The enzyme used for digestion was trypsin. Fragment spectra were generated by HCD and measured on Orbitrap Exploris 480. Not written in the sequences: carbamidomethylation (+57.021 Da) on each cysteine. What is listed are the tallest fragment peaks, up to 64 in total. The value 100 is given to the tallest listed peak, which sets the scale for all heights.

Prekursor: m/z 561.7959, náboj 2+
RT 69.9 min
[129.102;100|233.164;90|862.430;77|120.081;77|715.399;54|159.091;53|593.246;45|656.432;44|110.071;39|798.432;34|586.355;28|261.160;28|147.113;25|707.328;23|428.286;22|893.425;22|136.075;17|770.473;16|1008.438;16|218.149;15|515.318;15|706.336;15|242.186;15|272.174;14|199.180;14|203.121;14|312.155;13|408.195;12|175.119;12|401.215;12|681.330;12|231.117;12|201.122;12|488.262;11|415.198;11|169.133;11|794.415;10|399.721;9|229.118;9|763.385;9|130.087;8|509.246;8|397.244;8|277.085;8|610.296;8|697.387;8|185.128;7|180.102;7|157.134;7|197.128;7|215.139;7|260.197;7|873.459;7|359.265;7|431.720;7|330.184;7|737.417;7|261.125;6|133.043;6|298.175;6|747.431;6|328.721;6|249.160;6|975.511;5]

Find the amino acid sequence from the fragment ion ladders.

The precursor appears at m/z 561.7959 with charge 2+; its neutral mass is 1121.577 Da.

For the y series, read from the C-terminus and start from water plus a proton (19.018):
y1 147.113: +128.095 = K
y2 218.149: +71.036 = A
y4 428.286: +210.137 = tentatively L/I + P, order unknown
y5 515.318: +87.032 = S
y6 586.355: +71.037 = A
y7 715.399: +129.044 = E
y8 862.430: +147.031 = M(+15.99)
y9 975.511: +113.081 = L/I
MH+ - last y ion: 147.07 = F

The b-ion series, read from the N-terminus, with a start of 1.007 (one proton):
b2 261.160: +260.153 = tentatively F + L/I, order unknown
b3 408.195: +147.035 = M(+15.99)

What the steps support is FLM[+15.9949]EAS[210.137]AK; they leave the rest open. L = Leu or Ile.

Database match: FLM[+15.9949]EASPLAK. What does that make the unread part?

210.137 Da is PL, whose residues add up to 210.137.
Its calculated mass is 1121.579 Da, and the precursor gives 1121.577.

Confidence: very high
Identified fragments:
120.081  F immonium
129.102  y1-H2O
130.087  y1-NH3
147.113  y1
157.134  int LA-CO
185.128  int LA
201.122  y2-NH3
218.149  y2
233.164  a2
249.160  y5-H2O++
261.125  int LM[+15.9949]
261.160  b2
277.085  int M[+15.9949]E
298.175  int SPL
399.721  y8-CH4SO++
408.195  b3
428.286  y4
431.720  y8++
488.262  y9++
515.318  y5
586.355  y6
697.387  y7-H2O
715.399  y7
798.432  y8-CH4SO
862.430  y8
975.511  y9